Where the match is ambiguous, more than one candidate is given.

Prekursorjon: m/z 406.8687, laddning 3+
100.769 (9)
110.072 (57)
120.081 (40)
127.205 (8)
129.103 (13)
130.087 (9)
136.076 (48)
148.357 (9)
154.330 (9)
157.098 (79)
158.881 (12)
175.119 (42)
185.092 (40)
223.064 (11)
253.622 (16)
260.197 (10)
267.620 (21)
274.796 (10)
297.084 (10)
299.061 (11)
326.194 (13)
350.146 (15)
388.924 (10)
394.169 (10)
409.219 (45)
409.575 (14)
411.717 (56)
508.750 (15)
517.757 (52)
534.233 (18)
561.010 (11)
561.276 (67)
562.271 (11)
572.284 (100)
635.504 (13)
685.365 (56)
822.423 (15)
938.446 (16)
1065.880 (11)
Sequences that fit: {"PSPDHLYSFR": 0.99}
Formula: C56H79N15O16 | Calculated monoisotopic mass: 1217.5829 Da | Error: +1.1 ppm | Intensity explained: 76% | Source protein: Actin filament-associated protein 1-like 2 (AFAP1L2, Q8N4X5) | Position in protein: 407-416 | Organism: Homo sapiens | Neutral mass: 1217.584 Da | Residues the ladder does not order: P3-D4, S8-F9
Peak annotations: imm H at 110.072; imm F at 120.081; imm Y at 136.076; a2 at 157.098; y1 at 175.119; b2 at 185.092; b5^2 at 267.620; int PDH at 350.146; y3 at 409.219; y6^2 at 411.717; y8-H2O^2 at 508.750; y8^2 at 517.757; b5 at 534.233; y9^2 at 561.276; y4 at 572.284; y5 at 685.365; y6 at 822.423

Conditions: In terms of species, the sample is from Homo sapiens. The experiment used HCD for fragmentation.